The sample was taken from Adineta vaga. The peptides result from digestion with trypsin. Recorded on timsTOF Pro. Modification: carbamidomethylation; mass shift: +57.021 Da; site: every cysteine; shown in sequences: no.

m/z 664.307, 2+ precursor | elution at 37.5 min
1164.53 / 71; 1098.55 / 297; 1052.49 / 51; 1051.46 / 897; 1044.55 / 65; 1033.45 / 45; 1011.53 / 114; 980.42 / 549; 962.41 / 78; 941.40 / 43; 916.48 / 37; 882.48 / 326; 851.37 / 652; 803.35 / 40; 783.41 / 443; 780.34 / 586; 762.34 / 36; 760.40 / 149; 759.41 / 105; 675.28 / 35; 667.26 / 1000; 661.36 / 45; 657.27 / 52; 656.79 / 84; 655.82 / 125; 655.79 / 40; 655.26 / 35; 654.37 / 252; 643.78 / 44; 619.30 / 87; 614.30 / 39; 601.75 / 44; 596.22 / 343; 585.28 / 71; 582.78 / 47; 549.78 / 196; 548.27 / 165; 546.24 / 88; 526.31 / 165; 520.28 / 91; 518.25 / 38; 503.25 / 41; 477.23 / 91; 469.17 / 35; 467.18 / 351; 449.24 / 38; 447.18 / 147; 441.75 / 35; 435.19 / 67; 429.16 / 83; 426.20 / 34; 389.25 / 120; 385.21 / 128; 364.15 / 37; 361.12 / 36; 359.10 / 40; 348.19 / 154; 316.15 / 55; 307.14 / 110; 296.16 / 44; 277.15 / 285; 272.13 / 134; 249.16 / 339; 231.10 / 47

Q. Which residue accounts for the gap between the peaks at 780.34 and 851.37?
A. Peak-to-peak difference 71.03; matches alanine (A), residue mass 71.04.

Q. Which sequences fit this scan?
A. YLAEAIAECCK
Estimated probability: 99%

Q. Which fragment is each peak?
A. 249.16 = a2; 272.13 = int AEA; 277.15 = b2; 307.14 = y2; 348.19 = b3; 361.12 = int AEC; 385.21 = int LAEA; 467.18 = y3; 477.23 = b4; 520.28 = a5; 548.27 = b5; 596.22 = y4; 655.79 = p-NH3²⁺; 661.36 = b6; 667.26 = y5; 762.34 = y6-H2O; 780.34 = y6; 851.37 = y7; 962.41 = y8-H2O; 980.42 = y8; 1033.45 = y9-H2O; 1051.46 = y9; 1164.53 = y10

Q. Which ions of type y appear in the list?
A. y2, y3, y4, y5, y6, y7, y8, y9 and y10.

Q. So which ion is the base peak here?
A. m/z 667.26 represents y5, namely the last 5 residues (AECCK), charge 1+.

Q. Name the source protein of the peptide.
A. Armadillo repeat-containing protein 4 (EDS130_LOCUS11437, A0A814BWG4, Adineta ricciae), residues 611 to 621 (not unique: other genes encoding it, 16).

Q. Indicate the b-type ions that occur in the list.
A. b2, b3, b4, b5 and b6.